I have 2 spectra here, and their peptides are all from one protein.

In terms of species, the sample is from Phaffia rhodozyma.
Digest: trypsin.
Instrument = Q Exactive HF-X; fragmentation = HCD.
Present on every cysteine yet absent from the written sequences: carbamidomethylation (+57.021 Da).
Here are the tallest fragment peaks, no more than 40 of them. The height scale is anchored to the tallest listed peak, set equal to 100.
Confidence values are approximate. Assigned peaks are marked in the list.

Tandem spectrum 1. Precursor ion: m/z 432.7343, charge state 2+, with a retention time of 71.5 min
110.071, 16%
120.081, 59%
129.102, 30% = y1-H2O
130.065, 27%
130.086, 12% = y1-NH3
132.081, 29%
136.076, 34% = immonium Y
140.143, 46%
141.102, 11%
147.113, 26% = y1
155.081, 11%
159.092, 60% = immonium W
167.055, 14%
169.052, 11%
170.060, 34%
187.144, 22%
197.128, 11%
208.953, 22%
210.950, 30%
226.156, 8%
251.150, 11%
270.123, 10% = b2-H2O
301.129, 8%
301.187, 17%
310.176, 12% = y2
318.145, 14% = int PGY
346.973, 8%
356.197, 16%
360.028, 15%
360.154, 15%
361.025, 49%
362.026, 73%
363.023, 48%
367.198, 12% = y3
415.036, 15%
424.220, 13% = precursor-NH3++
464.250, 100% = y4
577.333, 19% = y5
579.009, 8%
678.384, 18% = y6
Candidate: WTIPGYK
Confidence: 0.99
Not ruled out: none

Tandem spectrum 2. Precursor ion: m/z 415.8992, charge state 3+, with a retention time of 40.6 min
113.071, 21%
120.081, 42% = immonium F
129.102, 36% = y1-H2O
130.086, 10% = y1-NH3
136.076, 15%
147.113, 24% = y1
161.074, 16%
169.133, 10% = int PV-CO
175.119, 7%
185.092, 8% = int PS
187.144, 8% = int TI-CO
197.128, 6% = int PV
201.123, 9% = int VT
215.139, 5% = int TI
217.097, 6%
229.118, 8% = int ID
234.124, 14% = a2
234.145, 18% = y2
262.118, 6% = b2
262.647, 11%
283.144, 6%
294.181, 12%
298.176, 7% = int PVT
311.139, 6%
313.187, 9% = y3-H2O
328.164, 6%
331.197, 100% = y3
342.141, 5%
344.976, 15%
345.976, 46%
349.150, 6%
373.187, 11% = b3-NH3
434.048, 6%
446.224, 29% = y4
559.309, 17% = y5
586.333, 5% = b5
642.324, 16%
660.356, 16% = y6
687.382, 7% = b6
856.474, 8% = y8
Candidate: NFKPVTIDPSK
Confidence: 0.99
Not ruled out: none

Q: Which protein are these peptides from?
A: ATP synthase subunit d, mitochondrial (A0A0F7SM68).

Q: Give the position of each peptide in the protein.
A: NFKPVTIDPSK (78-88), WTIPGYK (159-165).

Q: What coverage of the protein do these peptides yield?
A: 18 of its 174 residues (10%).